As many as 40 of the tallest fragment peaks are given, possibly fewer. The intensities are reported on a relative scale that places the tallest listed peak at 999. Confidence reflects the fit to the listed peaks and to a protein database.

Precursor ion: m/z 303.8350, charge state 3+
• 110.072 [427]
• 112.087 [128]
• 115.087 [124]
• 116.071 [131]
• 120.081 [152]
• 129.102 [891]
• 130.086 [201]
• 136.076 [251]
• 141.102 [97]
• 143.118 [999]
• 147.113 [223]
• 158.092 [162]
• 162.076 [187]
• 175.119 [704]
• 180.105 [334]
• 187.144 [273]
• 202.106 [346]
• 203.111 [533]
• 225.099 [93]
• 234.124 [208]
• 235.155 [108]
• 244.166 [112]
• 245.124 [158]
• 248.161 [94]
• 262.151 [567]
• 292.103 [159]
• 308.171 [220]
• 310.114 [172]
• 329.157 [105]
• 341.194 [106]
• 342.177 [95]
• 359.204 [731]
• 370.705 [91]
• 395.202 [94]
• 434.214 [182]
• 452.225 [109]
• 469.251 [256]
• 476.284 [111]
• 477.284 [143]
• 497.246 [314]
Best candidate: [+57.0215]-LHSGVPSR
How sure: 65%
Not ruled out: LH[+57.0215]SGVPSR - 5%
Neutral mass: 908.483 Da
Explained peaks, taking the likeliest candidate:
• 110.072 [427] = imm(H)
• 112.087 [128] = imm(R-NH3)
• 115.087 [124] = ?
• 116.071 [131] = ?
• 120.081 [152] = ?
• 129.102 [891] = ?
• 130.086 [201] = ?
• 136.076 [251] = ?
• 141.102 [97] = ?
• 143.118 [999] = a1
• 147.113 [223] = ?
• 158.092 [162] = y1-NH3
• 162.076 [187] = ?
• 175.119 [704] = y1
• 180.105 [334] = y3++
• 187.144 [273] = ?
• 202.106 [346] = ?
• 203.111 [533] = ?
• 225.099 [93] = internal-HS
• 234.124 [208] = ?
• 235.155 [108] = ?
• 244.166 [112] = ?
• 245.124 [158] = y2-NH3
• 248.161 [94] = ?
• 262.151 [567] = y2
• 292.103 [159] = ?
• 308.171 [220] = b2
• 310.114 [172] = ?
• 329.157 [105] = ?
• 341.194 [106] = y3-H2O
• 342.177 [95] = y3-NH3
• 359.204 [731] = y3
• 370.705 [91] = ?
• 395.202 [94] = b3
• 434.214 [182] = b4-H2O
• 452.225 [109] = b4
• 469.251 [256] = ?
• 476.284 [111] = ?
• 477.284 [143] = ?
• 497.246 [314] = ?

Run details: The sample is from Homo sapiens. HEK-293T lysates (NP-40 buffer) immunoprecipitated with anti-Flag and protein A/G magnetic beads; eluate run on 15% SDS-PAGE, Coomassie-stained band excised, in-gel digested, LC-MS/MS on Q Exactive. Proteins were subjected to digestion with trypsin. Mass spectrometer: Q Exactive. Fragmentation method: HCD.